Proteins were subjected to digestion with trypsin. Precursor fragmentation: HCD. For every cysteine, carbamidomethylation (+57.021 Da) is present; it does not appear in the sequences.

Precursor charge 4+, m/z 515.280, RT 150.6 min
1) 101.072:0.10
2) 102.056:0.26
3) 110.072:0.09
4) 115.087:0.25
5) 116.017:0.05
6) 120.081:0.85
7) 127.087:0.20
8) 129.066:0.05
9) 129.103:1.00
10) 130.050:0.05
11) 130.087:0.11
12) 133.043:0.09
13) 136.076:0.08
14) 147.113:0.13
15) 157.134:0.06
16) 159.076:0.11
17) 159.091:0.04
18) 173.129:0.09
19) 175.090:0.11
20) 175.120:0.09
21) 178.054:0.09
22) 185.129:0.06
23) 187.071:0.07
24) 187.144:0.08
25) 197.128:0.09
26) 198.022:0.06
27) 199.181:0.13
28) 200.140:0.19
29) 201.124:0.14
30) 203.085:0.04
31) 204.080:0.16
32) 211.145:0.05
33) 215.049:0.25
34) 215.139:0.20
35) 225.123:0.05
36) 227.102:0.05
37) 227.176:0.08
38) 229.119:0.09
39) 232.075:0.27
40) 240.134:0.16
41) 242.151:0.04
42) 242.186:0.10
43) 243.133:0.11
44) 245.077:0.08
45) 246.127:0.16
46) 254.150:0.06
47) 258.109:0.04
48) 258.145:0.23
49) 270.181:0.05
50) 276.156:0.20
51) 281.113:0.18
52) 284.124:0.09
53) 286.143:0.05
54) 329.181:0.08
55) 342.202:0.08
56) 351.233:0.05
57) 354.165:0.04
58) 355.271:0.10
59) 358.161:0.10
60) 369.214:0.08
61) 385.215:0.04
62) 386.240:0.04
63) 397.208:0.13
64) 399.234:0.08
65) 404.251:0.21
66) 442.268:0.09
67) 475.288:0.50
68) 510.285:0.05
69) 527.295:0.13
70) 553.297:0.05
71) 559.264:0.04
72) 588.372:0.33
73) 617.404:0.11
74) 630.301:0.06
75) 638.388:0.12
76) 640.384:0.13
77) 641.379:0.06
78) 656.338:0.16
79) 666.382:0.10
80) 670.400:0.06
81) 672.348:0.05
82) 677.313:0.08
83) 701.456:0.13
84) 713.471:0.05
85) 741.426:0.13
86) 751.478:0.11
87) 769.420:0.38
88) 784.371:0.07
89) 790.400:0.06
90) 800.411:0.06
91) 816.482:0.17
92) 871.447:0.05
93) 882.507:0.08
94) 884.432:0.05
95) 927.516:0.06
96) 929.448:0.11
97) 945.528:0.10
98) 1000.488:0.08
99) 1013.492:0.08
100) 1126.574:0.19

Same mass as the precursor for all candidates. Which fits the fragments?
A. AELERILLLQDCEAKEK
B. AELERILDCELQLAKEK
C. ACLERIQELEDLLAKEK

C
How many b and y ions match? 4 for A, 5 for B and 13 for C.

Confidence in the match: 99%
Fragment ions: 147.113 -> y1, 276.156 -> y2, 404.251 -> y3, 475.288 -> y4, 588.372 -> y5, 701.456 -> y6, 351.233 -> y6++, 816.482 -> y7, 945.528 -> y8, 232.075 -> b2, 630.301 -> b5, 871.447 -> b7, 1000.488 -> b8, 129.103 -> y1-H2O, 130.087 -> y1-NH3, 258.145 -> y2-H2O, 386.240 -> y3-H2O, 927.516 -> y8-H2O, 204.080 -> a2, 329.181 -> internal AKE, 342.202 -> internal DLL, 358.161 -> internal LED, 399.234 -> internal LER, 442.268 -> internal LAKE, 527.295 -> internal ERIQ, 559.264 -> internal CLER, 101.072 -> Q immonium, 102.056 -> E immonium, 133.043 -> C(cam) immonium